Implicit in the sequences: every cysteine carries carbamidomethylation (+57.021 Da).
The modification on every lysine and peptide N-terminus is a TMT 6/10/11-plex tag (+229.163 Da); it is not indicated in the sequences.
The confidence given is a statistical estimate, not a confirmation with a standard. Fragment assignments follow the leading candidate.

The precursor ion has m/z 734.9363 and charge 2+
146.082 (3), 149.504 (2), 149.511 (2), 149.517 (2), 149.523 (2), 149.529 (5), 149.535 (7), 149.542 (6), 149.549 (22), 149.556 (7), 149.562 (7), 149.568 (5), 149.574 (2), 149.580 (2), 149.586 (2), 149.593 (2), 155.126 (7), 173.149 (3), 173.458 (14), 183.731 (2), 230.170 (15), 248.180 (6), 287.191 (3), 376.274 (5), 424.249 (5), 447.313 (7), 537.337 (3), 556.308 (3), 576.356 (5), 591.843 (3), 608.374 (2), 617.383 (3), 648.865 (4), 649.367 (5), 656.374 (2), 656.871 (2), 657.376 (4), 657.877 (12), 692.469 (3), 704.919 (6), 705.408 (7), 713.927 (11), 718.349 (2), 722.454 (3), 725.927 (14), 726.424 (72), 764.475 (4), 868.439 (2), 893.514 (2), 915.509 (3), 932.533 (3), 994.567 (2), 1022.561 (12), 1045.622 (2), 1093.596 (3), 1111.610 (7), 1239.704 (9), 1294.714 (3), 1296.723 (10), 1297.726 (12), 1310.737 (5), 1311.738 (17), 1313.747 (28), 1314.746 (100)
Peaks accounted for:
230.170 → whole tag
287.191 → b(1)
376.274 → y(1)
424.249 → b(2)
447.313 → y(2)
537.337 → b(3)
576.356 → y(3)
591.843 → y(8)++
608.374 → b(4)
725.927 → p-H2O++
726.424 → p-NH3++
764.475 → b(5)
893.514 → b(6)
915.509 → y(6)-NH3
932.533 → y(6)
994.567 → a(7)
1022.561 → b(7)
1045.622 → y(7)
1093.596 → b(8)
Plausible peptides:
1. GHIAREEAK	99%
Modified residues: only the fixed ones
Molecular formula: C58[13C]8H111N17[15N]2O18
Error: +1.2 ppm
Share of listed intensity explained: 31%
Bonds covered: 8 of 8
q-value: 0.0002
Protein match: Sperm surface protein Sp17 (SPA17, Q15506)
Location: 127-135
Taxon: Homo sapiens
Residues whose order the peaks leave open: none

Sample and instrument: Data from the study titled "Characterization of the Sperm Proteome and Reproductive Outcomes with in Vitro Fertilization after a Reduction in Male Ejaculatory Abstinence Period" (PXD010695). This one is from Homo sapiens. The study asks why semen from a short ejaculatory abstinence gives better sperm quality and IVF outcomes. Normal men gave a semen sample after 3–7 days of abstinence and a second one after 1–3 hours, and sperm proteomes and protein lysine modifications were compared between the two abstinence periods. Experimental condition: material: sperm from semen; clinical group: normal. Proteins were proteolysed with trypsin. MS2 spectra: HCD, acquired on Orbitrap Fusion.